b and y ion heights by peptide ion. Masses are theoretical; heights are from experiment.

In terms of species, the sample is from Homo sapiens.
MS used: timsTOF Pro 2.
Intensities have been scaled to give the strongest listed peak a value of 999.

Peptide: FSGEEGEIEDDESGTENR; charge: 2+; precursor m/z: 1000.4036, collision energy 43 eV
292.129 544 b3
418.204 619 y3
421.172 571 b4
519.252 999 y4
550.214 686 b5
576.274 503 y5
663.306 829 y6
736.278 306 b7
792.348 584 y7
849.362 530 b8
907.375 245 y8
978.405 822 b9
1022.402 299 y9
1093.432 700 b10
1151.445 387 y10
1264.529 177 y11
1579.635 326 y14

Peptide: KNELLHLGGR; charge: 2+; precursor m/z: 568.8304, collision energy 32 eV
289.162 370 y3
372.188 315 b3
402.246 133 y4
485.272 273 b4
539.305 395 y5
598.356 268 b5
652.389 999 y6
735.415 346 b6
765.473 351 y7
848.499 75 b7
894.516 237 y8
905.520 341 b8
1008.559 265 y9

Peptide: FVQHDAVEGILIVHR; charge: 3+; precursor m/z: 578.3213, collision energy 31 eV
312.178 290 y2
375.203 217 b3
411.246 599 y3
463.722 309 b8++
468.785 203 y8++
492.233 247 b9++
524.330 782 y4
548.775 292 b10++
553.838 118 y10++
627.289 431 b5
637.414 999 y5
698.326 221 b6
750.498 309 y6
797.394 365 b7
807.520 259 y7
926.437 122 b8
936.562 113 y8
983.458 297 b9
1096.542 257 b10
1209.626 205 b11
1221.695 174 y11

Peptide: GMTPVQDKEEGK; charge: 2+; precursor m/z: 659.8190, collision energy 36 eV
462.219 600 y4
590.314 357 y5
705.341 999 y6
833.400 458 y7
932.468 731 y8
1029.521 529 y9
1130.569 357 y10

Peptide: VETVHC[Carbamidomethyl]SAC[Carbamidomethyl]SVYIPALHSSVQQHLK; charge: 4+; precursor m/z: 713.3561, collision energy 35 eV
330.166 226 b3
397.256 283 y3
429.234 323 b4
525.314 203 y4
532.286 496 y9++
566.232 180 b10++
566.293 196 b5
588.828 676 y10++
624.346 313 y11++
653.373 386 y5
672.873 999 y12++
697.297 426 b12++
726.324 180 b6
729.415 573 y13++
802.366 127 b14++
810.946 466 y14++
813.356 226 b7
839.473 466 y7
860.481 246 y15++
884.393 143 b8
903.997 323 y16++
926.505 766 y8
984.012 406 y17++
1044.424 300 b9
1063.564 430 y9
1131.456 356 b10
1176.648 350 y10
1230.524 330 b11
1247.686 133 y11
1344.738 153 y12
1393.588 117 b12
1506.672 280 b13

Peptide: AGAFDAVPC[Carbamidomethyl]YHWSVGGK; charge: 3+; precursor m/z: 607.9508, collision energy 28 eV
447.256 194 y5
462.198 542 b5
595.774 999 y10++
633.336 667 y6
645.308 573 y11++
680.827 512 y12++
738.340 512 y13++
770.394 323 y7
811.875 366 y14++
933.458 289 y8
1190.541 495 y10

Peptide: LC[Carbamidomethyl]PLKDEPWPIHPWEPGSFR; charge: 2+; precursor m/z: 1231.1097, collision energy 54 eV
563.294 779 y5
727.381 366 b6
856.423 779 b7
975.468 560 y8
1112.527 999 y9

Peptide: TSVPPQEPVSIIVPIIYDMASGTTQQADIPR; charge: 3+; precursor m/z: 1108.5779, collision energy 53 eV
272.172 391 y2
571.320 824 y5
739.362 999 b7
928.485 866 y8
1086.554 350 y10
1248.683 416 b12

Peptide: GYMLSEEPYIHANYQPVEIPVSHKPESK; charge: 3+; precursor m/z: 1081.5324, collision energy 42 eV
221.092 335 b2
352.133 636 b3
460.240 500 y4
465.217 630 b4
552.249 676 b5
681.291 358 b6
723.901 999 y13++
725.394 630 y6
810.334 726 b7
947.427 880 b16++
1061.483 500 b18++
1087.074 165 y19++
1217.132 619 y21++
1346.174 358 y23++
1446.795 221 y13

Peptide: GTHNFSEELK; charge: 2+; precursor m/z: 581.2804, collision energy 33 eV
389.239 619 y3
518.282 981 y4
557.247 230 b5
605.314 822 y5
644.279 752 b6
752.383 999 y6
773.321 416 b7
866.425 699 y7
902.364 973 b8
1003.484 760 y8

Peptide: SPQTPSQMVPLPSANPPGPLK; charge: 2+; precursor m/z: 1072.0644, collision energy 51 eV
313.151 540 b3
414.198 778 b4
608.377 999 y6
726.342 573 b7
857.382 819 b8
956.451 328 b9
977.541 156 y10
1187.678 410 y12

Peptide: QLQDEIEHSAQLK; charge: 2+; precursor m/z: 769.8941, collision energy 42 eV
370.208 684 b3
459.293 795 y4
546.325 999 y5
683.383 275 y6
812.426 692 y7
925.510 409 y8
1054.553 700 y9
1151.533 393 b10
1169.580 440 y10
1279.591 385 b11
1297.638 315 y11
1410.722 456 y12

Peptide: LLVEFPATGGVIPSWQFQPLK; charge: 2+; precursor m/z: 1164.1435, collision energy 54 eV
326.244 698 b3
357.250 999 y3
455.286 55 b4
602.355 688 b5
632.377 924 y5
699.408 276 b6
760.435 276 y6
770.445 316 b7
871.492 422 b8
985.535 321 b10
1084.604 618 b11
1130.599 582 y9
1197.688 45 b12
1243.683 627 y10
1399.773 291 y12
1557.842 377 y14